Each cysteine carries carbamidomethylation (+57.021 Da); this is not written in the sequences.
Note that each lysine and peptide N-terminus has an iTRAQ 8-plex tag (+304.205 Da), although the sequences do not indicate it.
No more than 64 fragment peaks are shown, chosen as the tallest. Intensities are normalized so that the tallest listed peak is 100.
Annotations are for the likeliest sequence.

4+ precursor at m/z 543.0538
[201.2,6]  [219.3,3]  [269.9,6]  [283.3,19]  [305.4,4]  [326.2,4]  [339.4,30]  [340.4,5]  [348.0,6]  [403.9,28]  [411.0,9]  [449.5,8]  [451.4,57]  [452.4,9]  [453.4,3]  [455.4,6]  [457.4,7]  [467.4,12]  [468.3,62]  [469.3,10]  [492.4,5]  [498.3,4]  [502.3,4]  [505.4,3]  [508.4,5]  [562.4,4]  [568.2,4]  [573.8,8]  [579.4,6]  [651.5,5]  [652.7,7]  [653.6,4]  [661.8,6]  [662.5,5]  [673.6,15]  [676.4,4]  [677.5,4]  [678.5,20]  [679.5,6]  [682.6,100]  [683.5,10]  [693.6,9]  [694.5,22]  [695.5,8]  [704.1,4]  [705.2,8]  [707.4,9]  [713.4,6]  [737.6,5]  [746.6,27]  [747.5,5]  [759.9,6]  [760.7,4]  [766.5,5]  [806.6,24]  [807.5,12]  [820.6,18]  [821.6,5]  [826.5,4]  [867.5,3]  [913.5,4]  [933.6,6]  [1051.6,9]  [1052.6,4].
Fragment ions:
451.4	y1 +K
651.5	y3 +LS
766.5	y4 +D
682.6	y10^2
746.6	y11^2 +Q
468.3	b1 +Y
283.3	b2^2 +P
678.5	b3 +I
806.6	b4 +Q
403.9	b4^2
759.9	b11^2
673.6	y10-H2O^2
693.6	b10-H2O^2
452.4	y1 isotope
469.3	b1 isotope
679.5	b3 isotope
807.5	b4 isotope
Proposed sequence: YPIQPQGDTVDLSK - very high, 99%
Modifications: only the fixed ones; Elemental formula: C83[13C]14H157N23[15N]2O30; Theoretical neutral mass: 2168.1939 Da; Backbone bonds with an ion: 7 of 13; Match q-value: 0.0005; Neutral mass: 2168.186 Da; Order taken from the database: P5-V10, L12-S13

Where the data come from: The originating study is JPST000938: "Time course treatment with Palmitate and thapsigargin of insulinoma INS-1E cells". The sample is from Rattus rattus. Recorded for this sample: material: INS-1E insulinoma cells; strain: INS-1E. Proteolysis was carried out with trypsin. Fragmentation was carried out by CID, with LTQ Orbitrap Velos as the instrument. Fragment masses are of low resolution, good to about 0.5 m/z.